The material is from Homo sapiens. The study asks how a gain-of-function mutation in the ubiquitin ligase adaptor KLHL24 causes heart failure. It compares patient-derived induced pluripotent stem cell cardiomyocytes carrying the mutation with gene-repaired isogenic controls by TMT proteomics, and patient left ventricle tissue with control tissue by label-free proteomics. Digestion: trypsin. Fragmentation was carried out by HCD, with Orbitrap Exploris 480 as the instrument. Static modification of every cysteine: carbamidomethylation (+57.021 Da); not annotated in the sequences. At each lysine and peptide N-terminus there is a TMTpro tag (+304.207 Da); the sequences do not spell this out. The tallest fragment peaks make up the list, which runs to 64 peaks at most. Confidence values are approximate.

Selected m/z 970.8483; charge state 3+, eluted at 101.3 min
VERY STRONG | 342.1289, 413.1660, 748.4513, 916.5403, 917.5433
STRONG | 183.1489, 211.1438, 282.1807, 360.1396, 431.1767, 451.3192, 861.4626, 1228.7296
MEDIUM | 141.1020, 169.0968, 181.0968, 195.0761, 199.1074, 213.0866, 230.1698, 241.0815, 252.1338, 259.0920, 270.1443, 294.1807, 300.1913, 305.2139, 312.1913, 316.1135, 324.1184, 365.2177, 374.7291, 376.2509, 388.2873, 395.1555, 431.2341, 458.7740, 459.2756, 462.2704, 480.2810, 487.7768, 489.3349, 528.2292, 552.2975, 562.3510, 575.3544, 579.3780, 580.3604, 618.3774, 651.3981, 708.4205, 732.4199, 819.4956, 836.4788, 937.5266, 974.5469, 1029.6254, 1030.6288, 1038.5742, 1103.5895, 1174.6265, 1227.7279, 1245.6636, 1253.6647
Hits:
1. ALENELEAAQGNLSQTTQEQK (almost certain)
Modifications: only the fixed ones
Elemental formula: C110[13C]14H206N30[15N]4O45
Calculated monoisotopic mass: 2909.5227 Da
Cleavages seen: 16 of 20
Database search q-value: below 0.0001
Source protein: Cingulin-like protein 1 (CGNL1, Q0VF96)
Protein positions: 896-916
Taxon: Homo sapiens
Ions assigned: 305.21 (whole tag), 376.25 (b1), 451.32 (y1), 489.33 (b2), 562.35 (y2-NH3), 579.38 (y2), 618.38 (b3), 708.42 (y3), 732.42 (b4), 836.48 (y4), 861.46 (b5), 937.53 (y5), 974.55 (b6), 1038.57 (y6), 1103.59 (b7), 1174.63 (b8), 1245.66 (b9), 1253.66 (y8)